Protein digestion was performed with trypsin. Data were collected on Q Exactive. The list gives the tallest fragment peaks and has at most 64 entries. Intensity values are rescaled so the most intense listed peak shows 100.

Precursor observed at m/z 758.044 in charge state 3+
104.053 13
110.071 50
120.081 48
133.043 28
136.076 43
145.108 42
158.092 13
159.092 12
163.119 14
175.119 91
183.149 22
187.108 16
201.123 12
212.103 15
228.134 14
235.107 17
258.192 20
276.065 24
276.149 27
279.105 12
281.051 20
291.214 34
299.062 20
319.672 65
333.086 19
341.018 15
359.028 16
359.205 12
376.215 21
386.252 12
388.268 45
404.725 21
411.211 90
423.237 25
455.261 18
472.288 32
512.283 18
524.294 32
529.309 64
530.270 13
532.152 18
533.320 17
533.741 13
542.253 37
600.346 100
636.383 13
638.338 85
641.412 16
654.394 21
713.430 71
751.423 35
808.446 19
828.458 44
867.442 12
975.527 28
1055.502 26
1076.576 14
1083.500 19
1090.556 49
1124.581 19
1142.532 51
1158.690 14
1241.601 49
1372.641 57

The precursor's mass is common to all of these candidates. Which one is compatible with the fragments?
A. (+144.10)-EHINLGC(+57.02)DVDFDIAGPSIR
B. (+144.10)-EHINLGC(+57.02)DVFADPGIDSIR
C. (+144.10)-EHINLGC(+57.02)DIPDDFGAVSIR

Candidate A. Matched b and y ions: 18 for A, 12 for B and 11 for C.

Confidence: firm
Interpreted peaks: 600.346 [y6] | 175.119 [y1] | 411.211 [b2] | 638.338 [b4] | 713.430 [y7] | 319.672 [b4++] | 529.309 [y5] | 110.071 [imm H] | 1090.556 [y10] | 120.081 [imm F] | 828.458 [y8] | 145.108 [whole tag] | 542.253 [b8++] | 751.423 [b5] | 524.294 [b3] | 472.288 [y4] | 975.527 [y9] | 133.043 [imm C(cam)] | 1055.502 [a8] | 276.065 [int. C(+57.02)D] | 376.215 [b5++] | 404.725 [b6++] | 1083.500 [b8] | 333.086 [int. GC(+57.02)D] | 808.446 [b6] | 455.261 [y4-NH3] | 512.283 [y5-NH3] | 228.134 [y4-NH3++] | 533.741 [b8-NH3++] | 158.092 [y1-NH3] | 201.123 [int. SI]